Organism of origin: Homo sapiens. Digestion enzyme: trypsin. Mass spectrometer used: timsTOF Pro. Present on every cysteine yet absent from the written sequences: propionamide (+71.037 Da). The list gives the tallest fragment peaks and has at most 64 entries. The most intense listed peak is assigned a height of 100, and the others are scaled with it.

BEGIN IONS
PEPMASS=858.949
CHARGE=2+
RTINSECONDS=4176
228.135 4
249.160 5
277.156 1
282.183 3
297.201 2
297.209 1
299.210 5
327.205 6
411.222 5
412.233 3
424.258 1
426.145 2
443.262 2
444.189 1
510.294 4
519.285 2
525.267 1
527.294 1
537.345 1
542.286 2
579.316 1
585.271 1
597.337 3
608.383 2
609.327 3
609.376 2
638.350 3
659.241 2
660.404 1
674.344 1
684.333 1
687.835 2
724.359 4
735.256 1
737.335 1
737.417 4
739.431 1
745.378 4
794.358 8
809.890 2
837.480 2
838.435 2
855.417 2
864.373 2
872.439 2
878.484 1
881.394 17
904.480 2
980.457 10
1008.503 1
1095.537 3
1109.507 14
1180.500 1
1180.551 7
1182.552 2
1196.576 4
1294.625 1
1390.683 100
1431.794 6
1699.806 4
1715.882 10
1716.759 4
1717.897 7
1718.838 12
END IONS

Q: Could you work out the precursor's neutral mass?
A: Result 1715.883 Da; calc: (m/z − 1.00728) × 2.

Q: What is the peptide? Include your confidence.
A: GGLVPLAEVSGCCTLR
ID confidence: firm, 99%

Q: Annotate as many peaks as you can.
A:
737.335: y5
794.358: y6
881.394: y7
980.457: y8
1109.507: y9
1180.551: y10
1390.683: y12
745.378: y13²⁺
228.135: b3
327.205: b4
424.258: b5
537.345: b6
608.383: b7
737.417: b8
864.373: y7-NH3
299.210: a4
282.183: internal PLA
411.222: internal PLAE
510.294: internal PLAEV

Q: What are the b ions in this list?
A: b3, b4, b5, b6, b7 and b8.

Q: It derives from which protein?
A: Sphingosine kinase 2 (SPHK2, Q9NRA0), residues 89 to 104.

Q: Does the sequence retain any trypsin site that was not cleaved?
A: It has none.